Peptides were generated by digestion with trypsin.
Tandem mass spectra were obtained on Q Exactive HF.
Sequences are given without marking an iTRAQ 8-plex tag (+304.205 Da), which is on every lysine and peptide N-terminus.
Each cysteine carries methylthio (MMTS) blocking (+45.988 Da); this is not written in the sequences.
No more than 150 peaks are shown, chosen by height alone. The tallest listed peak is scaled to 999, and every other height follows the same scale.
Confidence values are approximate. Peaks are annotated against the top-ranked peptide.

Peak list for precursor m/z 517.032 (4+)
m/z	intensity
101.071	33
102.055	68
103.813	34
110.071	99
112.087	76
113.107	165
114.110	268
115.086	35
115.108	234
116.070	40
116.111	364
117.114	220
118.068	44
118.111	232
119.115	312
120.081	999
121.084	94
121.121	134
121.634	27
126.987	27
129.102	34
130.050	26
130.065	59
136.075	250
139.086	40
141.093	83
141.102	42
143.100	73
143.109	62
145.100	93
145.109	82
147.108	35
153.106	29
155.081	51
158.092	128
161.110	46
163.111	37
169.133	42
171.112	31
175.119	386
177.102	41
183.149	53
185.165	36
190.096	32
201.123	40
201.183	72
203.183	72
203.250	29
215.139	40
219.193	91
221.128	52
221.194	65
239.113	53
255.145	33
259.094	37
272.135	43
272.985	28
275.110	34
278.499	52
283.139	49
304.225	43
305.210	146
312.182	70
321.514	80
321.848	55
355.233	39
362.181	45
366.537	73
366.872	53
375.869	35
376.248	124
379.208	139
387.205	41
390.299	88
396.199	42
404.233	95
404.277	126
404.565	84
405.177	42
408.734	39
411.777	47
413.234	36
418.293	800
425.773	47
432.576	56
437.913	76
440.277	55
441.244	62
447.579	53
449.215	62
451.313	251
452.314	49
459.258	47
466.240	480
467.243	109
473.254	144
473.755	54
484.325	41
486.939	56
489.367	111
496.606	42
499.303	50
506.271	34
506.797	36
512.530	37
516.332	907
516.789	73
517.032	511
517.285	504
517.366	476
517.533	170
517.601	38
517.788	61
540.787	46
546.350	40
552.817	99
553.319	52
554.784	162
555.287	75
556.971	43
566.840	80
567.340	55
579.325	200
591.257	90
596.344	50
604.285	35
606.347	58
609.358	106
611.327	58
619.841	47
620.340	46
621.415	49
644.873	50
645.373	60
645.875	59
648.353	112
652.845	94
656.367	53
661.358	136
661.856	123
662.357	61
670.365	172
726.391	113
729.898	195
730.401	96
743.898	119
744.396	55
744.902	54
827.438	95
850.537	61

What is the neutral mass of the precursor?
Multiplying (m/z − 1.00728) by 4 gives a neutral mass of 2064.099 Da.

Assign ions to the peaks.
517.03: parent++++; 517.29: parent++++ M+1; 466.24: y4; 175.12: y1; 116.11: reporter; 119.12: reporter; 114.11: reporter; 136.08: immonium Y; 115.11: reporter; 118.11: reporter; 117.11: reporter; 579.33: y5; 670.37: b8++; 517.53: parent++++ M+2; 113.11: reporter; 554.78: b6-NH3++; 305.21: cleaved tag; 473.25: b5-NH3++; 379.21: y3; 661.36: b8-H2O++; 121.12: reporter; 158.09: y1-NH3; 661.86: b8-H2O++ M+1; 743.90: b9++; 726.39: y6; 467.24: y4 M+1; 827.44: y7; 321.51: b5+++; 112.09: immonium R-NH3; 555.29: b6-NH3++ M+1; 102.06: immonium E; 449.22: y4-NH3; 662.36: b8-H2O++ M+2; 517.79: parent++++ M+3; 611.33: b7-NH3++; 744.40: b9++ M+1; 321.85: b5+++ M+1; 744.90: b9++ M+2; 473.76: b5-NH3++ M+1; 278.50: b4+++; 619.84: b7++; 620.34: b7++ M+1; 362.18: y3-NH3; 408.73: b4-NH3++; 512.53: parent-H2O++++; 375.87: b6+++

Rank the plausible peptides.
- RSEREYLTFLSGFR (0.99)

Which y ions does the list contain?
y1, y3, y4, y5, y6 and y7.

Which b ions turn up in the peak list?
b4, b5, b6, b7, b8 and b9.